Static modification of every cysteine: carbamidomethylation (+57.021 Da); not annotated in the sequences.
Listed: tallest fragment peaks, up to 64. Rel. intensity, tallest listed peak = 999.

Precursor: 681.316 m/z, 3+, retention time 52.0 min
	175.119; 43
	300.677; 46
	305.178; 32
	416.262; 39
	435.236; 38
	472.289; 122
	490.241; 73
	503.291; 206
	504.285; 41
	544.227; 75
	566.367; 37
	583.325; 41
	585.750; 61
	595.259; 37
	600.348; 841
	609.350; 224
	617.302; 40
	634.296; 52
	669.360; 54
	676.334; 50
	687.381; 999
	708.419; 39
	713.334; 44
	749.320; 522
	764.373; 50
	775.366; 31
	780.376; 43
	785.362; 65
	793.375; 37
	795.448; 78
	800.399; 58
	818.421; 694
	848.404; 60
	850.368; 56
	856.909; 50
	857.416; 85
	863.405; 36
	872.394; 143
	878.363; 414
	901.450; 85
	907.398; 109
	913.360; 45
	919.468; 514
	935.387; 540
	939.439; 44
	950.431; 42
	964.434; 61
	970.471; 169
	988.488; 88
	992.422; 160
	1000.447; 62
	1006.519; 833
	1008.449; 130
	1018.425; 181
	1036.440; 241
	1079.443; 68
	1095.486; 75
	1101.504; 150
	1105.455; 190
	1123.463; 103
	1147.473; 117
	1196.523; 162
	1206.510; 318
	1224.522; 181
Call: GRFESGDEGTSTMSPSVAAR
Estimated confidence: 99%
Mods: none
Chemical formula: C82H132N26O33S
Calculated mass: 2040.9171 Da
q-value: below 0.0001
Source protein: Toxofilin (toxofilin, Q9NG25)
Residues: 49-68
Precursor neutral mass: 2040.926 Da
Peaks accounted for: 175.119 -> y1, 300.677 -> y6 2+, 416.262 -> y4, 490.241 -> b4, 503.291 -> y5, 583.325 -> y6-NH3, 600.348 -> y6, 634.296 -> b6, 687.381 -> y7, 749.320 -> b7, 818.421 -> y8, 850.368 -> a8, 878.363 -> b8, 901.450 -> y9-H2O, 907.398 -> a9, 919.468 -> y9, 935.387 -> b9, 988.488 -> y10-H2O, 1018.425 -> b10-H2O, 1036.440 -> b10, 1105.455 -> b11-H2O, 1123.463 -> b11, 1196.523 -> a12, 1206.510 -> b12-H2O, 1224.522 -> b12
Likely also present: KPQVLPHSHVEEDTDPNSVHSIPR (4+), giving 472.289 -> y4, 566.367 -> b5, 609.350 -> y5, 708.419 -> y6, 795.448 -> y7

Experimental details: Species in the dataset: Homo sapiens and Toxoplasma gondii RH. Sample details: strain: RH AP2XII-1 mAID / AP2XI-2 mAID; material: infected human foreskin fibroblast cells; genotype: AP2XII-1 and AP2XI-2 conditional double knockdown (auxin-inducible degron); treatment: indole-3-acetic acid (AP2 depletion); time: 48 h; medium: DMEM with 10% fetal bovine serum. Proteolysis was carried out with trypsin. The measurements were made on Q Exactive HF.